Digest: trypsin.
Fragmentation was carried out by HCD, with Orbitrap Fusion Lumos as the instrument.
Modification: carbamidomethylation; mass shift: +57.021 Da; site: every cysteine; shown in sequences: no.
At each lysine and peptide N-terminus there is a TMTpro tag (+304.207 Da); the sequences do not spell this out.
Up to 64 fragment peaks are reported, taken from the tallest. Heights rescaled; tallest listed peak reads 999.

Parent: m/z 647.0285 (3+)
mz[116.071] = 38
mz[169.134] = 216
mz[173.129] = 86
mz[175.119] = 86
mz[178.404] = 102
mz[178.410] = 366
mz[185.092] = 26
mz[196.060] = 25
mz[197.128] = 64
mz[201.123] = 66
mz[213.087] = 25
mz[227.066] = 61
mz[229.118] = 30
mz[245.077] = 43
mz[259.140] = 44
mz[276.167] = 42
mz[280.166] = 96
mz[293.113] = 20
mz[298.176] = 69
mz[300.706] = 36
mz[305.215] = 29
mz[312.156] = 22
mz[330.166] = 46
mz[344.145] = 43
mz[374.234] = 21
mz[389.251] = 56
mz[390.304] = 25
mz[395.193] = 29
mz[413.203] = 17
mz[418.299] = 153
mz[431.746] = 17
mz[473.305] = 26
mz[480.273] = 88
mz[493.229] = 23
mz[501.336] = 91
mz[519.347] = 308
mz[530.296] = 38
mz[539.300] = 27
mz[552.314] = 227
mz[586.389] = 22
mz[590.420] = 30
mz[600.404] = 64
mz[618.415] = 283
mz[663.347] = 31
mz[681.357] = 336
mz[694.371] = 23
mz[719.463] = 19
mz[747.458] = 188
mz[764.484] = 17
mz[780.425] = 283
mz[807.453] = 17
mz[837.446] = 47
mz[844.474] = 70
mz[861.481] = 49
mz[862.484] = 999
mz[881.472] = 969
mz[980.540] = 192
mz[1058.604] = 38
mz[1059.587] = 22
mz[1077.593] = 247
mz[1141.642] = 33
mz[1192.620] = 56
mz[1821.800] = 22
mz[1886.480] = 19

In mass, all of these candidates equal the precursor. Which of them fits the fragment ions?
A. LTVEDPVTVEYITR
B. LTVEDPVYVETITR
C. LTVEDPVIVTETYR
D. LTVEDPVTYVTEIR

The answer is A. Ion matches (b and y): 17 for A, 14 for B, 12 for C and 13 for D.

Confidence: secure, 99%
Fragment matches:
ion	m/z
internal PV-28	169.134
internal TV-28	173.129
y1	175.119
internal DP-28	185.092
internal PV	197.128
internal TV	201.123
internal DP	213.087
internal ED-18	227.066
internal VE	229.118
internal ED	245.077
y2-17	259.140
y2	276.167
internal PVT-18	280.166
internal EY	293.113
internal PVT	298.176
whole tag	305.215
internal DPV	312.156
internal TVE	330.166
internal VED	344.145
y3	389.251
a1	390.304
internal DPVT	413.203
b1	418.299
internal TVEY	493.229
b2-18	501.336
b2	519.347
y9-18^2	530.296
y9^2	539.300
y4	552.314
a3	590.420
b3-18	600.404
b3	618.415
y5-18	663.347
y5	681.357
a4	719.463
b4	747.458
y6	780.425
b5-18	844.474
b5	862.484
y7	881.472
y8	980.540
b7	1058.604
y9-18	1059.587
y9	1077.593
b8-18	1141.642
y10	1192.620